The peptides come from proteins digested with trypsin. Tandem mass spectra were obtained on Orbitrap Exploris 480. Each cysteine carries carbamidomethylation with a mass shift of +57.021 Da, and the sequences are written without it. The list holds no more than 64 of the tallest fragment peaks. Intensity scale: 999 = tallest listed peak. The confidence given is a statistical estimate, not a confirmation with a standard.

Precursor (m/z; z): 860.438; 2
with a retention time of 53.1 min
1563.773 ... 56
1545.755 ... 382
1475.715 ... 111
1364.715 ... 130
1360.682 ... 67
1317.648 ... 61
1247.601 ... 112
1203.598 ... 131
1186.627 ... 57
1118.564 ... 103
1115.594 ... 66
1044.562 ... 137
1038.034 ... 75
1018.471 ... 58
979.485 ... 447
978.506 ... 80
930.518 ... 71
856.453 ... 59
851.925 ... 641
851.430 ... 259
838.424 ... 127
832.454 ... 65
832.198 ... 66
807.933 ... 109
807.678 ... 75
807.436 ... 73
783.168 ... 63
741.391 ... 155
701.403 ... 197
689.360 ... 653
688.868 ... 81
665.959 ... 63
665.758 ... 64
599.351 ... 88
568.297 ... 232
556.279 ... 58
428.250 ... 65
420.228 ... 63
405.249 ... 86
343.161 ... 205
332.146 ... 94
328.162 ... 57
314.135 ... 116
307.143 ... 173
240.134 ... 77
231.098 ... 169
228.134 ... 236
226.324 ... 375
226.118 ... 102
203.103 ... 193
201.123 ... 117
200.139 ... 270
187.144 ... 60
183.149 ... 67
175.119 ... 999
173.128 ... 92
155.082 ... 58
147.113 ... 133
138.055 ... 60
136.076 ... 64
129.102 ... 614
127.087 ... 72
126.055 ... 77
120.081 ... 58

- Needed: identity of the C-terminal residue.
  Arginine (R)

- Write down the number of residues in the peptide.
  14 residues.

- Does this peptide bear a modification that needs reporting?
  Yes, this peptide carries deamidation on N13.

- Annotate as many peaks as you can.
  * 175.119 = y1
* 979.485 = y8
* 568.297 = y9^2+
* 689.360 = y11^2+
* 228.134 = b2
* 343.161 = b3
* 741.391 = b6
* 1203.598 = b10
* 1317.648 = b11
* 1545.755 = b13
* 1118.564 = y9-NH3
* 1247.601 = y10-NH3
* 1360.682 = y11-NH3
* 1475.715 = y12-NH3
* 200.139 = a2
* 851.430 = parent-H2O^2+
* 851.925 = parent-NH3^2+
* 136.076 = immonium Y

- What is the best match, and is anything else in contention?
  NLDIERPTYTNLN[Deamidated]R
Conf.: 99%

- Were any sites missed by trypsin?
  It has none.

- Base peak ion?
  The identity of the m/z 175.119 peak is y1: the last residue (R), charge 1+.